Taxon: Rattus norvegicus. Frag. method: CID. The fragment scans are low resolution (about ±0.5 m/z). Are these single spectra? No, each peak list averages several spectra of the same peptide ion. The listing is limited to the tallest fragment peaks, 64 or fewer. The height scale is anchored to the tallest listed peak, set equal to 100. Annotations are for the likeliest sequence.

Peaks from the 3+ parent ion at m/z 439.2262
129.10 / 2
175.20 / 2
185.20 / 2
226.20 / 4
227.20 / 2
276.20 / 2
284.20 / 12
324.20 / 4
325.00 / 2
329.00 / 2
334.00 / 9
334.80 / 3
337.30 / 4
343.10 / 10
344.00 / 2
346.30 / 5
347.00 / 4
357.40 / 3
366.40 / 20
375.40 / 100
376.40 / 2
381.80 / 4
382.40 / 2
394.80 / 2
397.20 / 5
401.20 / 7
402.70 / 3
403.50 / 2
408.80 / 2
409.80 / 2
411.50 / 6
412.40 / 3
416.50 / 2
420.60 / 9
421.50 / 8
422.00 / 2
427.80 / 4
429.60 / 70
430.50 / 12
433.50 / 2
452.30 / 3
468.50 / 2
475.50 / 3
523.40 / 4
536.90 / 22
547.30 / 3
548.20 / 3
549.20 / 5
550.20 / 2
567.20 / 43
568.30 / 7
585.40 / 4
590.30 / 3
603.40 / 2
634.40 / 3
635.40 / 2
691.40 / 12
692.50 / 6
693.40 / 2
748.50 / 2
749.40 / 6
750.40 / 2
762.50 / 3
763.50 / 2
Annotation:
284.20  b5++
366.40  y6-H2O++
375.40  y6++
397.20  b7++
452.30  b4
523.40  y4
536.90  y9++
567.20  b5
568.30  b5 isotope
585.40  b10++
749.40  y6
750.40  y6 isotope
Peptide: DKHADPEFTKK
Assignment confidence: confident, 99%
Modified residues: none; Molecular formula: C58H90N16O19; Calculated monoisotopic mass: 1314.6568 Da; Explained intensity: 47%; Cleavages seen: 5 of 10; Residues whose order the peaks leave open: D1-K2, H3-A4, P6-E7, F8-K10